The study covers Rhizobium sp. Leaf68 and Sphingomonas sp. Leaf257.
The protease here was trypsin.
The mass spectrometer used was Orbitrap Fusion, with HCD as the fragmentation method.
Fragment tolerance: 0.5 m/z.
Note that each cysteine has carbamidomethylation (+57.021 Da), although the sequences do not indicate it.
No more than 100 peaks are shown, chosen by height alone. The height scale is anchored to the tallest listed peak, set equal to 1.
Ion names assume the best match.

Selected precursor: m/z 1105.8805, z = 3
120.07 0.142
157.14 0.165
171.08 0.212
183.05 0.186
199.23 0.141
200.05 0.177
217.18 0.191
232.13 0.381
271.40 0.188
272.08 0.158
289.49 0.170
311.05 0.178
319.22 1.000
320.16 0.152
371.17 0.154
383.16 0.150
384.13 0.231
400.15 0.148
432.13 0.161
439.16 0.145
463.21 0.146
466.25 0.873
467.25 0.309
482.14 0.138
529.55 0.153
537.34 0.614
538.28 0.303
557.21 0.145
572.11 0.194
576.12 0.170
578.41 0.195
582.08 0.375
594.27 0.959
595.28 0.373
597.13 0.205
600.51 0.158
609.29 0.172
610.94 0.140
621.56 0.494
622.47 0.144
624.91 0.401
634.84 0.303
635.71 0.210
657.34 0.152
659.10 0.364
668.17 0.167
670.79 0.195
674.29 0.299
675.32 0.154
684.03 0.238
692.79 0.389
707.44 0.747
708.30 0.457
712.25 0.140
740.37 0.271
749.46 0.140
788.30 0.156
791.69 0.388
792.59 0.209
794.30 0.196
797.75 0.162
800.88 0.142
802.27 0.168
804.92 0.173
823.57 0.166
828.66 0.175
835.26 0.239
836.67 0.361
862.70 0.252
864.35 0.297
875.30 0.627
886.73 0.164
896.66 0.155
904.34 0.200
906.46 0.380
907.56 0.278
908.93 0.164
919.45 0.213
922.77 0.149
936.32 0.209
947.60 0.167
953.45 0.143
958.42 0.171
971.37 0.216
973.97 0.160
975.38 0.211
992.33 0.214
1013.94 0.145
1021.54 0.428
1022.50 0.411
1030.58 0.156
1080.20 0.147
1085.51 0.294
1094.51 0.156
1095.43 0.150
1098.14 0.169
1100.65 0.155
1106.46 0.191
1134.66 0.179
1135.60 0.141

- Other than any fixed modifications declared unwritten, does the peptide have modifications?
  Yes, as follows: oxidation on M12.

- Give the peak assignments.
  y2 +GR = 232.13 | y3 +S = 319.22 | y4 +F = 466.25 | y5 +A = 537.34 | y6 +G = 594.27 | y7 +L = 707.44 | y9 +AQ = 906.46 | y10 +D = 1021.54 | y11 +L = 1134.66 | b11 = 1094.51 | a2 or y1-H2O = 157.14 | imm F = 120.07 | y4 isotope = 467.25 | y6 isotope = 595.28 | y9 isotope = 907.56 | y11 isotope = 1135.60

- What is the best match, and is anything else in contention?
  LAEHGITTVGDM(ox)AALSEAQAQALDAQLGAFSGR [99%]

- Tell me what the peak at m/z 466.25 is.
  m/z 466.25 is y4: the last 4 residues (FSGR), charge 1+.